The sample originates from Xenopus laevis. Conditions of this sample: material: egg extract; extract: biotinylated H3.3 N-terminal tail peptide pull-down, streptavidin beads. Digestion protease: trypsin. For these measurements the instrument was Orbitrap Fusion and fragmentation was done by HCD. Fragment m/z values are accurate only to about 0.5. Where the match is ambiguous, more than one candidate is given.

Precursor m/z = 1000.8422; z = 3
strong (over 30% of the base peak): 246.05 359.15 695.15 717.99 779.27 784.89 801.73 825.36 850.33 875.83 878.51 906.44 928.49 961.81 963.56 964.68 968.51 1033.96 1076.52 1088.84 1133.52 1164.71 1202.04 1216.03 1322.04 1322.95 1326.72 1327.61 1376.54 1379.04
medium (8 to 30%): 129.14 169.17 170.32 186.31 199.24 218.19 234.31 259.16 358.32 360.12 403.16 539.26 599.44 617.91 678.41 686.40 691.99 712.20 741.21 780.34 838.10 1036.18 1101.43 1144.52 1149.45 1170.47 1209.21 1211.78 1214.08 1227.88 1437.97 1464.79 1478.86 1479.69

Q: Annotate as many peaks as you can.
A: y2 234.31 | y7 779.27 | y8 850.33 | y9 963.56 | y10 1076.52 | y14 1478.86 | y16²⁺ 838.10 | y21²⁺ 1144.52 | y24²⁺ 1322.04 | b2 246.05 | b3 359.15 | b10 1211.78 | b11 1326.72 | b12²⁺ 712.20 | y1-H2O 129.14 | a2 218.19 | a6 686.40 | b3 13C 360.12 | y7 13C 780.34 | y9 13C 964.68 | b11 13C 1327.61 | y14 13C 1479.69

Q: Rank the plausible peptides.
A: NMIILENRNIDPVSGEEILASVEETSK
Probability correct: 99%

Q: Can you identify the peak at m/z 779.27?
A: That's y7 at m/z 779.27, in other words the last 7 residues (SVEETSK), charge 1+.

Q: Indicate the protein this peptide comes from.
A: Small kinetochore-associated protein isoform X1 (knstrn.L, A0A1L8FB00), residues 142 to 168; it is shared, with other genes numbering 1.

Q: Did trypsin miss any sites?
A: Missed after R8; count 1.

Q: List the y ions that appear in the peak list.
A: y2, y7, y8, y9, y10, y14, y16, y21 and y24.